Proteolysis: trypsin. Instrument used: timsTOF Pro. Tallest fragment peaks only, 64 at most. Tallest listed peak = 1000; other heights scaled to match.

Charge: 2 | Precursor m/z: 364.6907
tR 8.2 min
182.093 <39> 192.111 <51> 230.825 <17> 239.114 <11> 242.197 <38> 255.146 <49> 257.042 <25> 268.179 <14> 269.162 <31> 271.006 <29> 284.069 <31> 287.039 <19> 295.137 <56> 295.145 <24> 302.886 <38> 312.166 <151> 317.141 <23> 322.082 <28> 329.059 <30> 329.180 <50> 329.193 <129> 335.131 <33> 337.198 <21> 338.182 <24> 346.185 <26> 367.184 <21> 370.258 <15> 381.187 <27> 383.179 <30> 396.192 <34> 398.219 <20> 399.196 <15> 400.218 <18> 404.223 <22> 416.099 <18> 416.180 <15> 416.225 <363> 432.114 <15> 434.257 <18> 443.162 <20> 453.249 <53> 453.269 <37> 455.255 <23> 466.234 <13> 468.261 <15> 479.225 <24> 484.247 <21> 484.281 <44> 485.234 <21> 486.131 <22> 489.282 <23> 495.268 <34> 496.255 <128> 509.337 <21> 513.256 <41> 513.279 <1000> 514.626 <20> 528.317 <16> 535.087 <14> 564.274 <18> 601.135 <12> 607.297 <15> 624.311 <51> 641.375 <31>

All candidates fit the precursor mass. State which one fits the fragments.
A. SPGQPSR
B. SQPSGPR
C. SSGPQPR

Select B (SQPSGPR). Matched b and y ion counts: 0 for A, 3 for B and 0 for C.

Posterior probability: 90%
What each peak is:
255.146 y2-NH3
295.137 b3-H2O
312.166 y3-NH3
329.193 y3
398.219 y4-H2O
399.196 y4-NH3
416.225 y4
495.268 y5-H2O
496.255 y5-NH3
513.279 y5
624.311 y6-NH3